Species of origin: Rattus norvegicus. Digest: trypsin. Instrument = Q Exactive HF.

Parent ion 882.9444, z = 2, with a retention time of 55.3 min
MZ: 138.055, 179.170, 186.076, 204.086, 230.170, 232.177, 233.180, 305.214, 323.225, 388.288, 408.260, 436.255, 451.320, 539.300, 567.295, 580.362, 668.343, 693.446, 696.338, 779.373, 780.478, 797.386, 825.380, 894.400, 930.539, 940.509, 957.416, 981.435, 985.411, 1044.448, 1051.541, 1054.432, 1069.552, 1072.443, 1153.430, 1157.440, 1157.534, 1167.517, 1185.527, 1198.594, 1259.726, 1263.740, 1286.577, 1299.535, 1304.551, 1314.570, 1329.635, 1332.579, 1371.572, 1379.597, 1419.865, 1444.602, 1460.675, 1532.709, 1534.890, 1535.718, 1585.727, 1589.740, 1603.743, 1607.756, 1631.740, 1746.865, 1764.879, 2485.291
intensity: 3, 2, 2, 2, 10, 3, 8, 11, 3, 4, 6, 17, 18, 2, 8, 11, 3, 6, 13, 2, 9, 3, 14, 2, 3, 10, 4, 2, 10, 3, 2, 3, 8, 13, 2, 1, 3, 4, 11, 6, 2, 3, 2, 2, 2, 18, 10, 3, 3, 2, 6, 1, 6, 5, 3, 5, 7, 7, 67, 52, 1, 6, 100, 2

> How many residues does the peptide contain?
The peptide has 9 residues.

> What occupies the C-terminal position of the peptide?
Residue: lysine (K).

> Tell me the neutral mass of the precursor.
1763.874 Da, i.e. (m/z − 1.00728) × 2.

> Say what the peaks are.
y1 +K(+304.21) at 451.320, y2 +E at 580.362, y3 +L at 693.446, y4 +S at 780.478, y5 +C(+57.02) at 940.509, y6 +E at 1069.552, y7 +E at 1198.594, y8 +M at 1329.635, b1 +(+304.21)-M at 436.255, b2 +M at 567.295, b3 +E at 696.338, b4 +E at 825.380, b5 +C(+57.02) at 985.411, b6 +S at 1072.443, b7 +L at 1185.527, b8 +E at 1314.570, y6-H2O at 1051.541, b6-H2O at 1054.432, b7-H2O at 1167.517, a1 at 408.260, a2 at 539.300, a3 at 668.343, a4 at 797.386, a5 at 957.416, a6 at 1044.448, a7 at 1157.534, a8 at 1286.577, prec at 1764.879, cleaved tag at 305.214

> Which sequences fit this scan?
(+304.21)-MMEEC(+57.02)SLEK(+304.21)
Confidence: high

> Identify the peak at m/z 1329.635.
The peak at m/z 1329.635 belongs to y8, i.e. the last 8 residues (MEECSLEK), charge 1+.

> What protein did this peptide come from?
Voltage-dependent R-type calcium channel subunit alpha-1E (Cacna1e, Q07652), residues 1385 to 1393.

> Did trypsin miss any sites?
Zero.

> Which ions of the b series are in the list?
b1, b2, b3, b4, b5, b6, b7 and b8.